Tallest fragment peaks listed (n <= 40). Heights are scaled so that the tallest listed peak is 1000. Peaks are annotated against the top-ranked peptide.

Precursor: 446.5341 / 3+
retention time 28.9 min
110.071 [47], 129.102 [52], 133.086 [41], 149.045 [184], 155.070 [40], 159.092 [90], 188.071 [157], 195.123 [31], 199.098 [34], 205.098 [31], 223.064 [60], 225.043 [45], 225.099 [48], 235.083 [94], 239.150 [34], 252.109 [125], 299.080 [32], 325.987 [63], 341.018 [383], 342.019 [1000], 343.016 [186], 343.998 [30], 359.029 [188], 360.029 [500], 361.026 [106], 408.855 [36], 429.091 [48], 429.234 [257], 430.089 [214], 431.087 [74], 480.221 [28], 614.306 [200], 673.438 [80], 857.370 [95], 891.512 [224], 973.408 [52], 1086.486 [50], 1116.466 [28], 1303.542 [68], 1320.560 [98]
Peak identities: 205.098 y1 | 614.306 y5 | 973.408 y8 | 1086.486 y9 | 252.109 b2 | 480.221 b4 | 235.083 b2-NH3 | 1116.466 b10-NH3 | 110.071 imm. H | 159.092 imm. W
Best hit: NHIDEDGKSHW (prob. 90%)
Modified residues: none; Mass error: +0.6 ppm; Backbone bonds with an ion: 5 of 10; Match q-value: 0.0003; Residues the ladder does not order: N1-H2, E5-D6, G7-H10

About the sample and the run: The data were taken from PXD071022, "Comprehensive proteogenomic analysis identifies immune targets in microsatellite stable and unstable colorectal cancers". Biological source: Homo sapiens. These are peptides measured without any protease digest. The mass spectrometer was Orbitrap Ascend.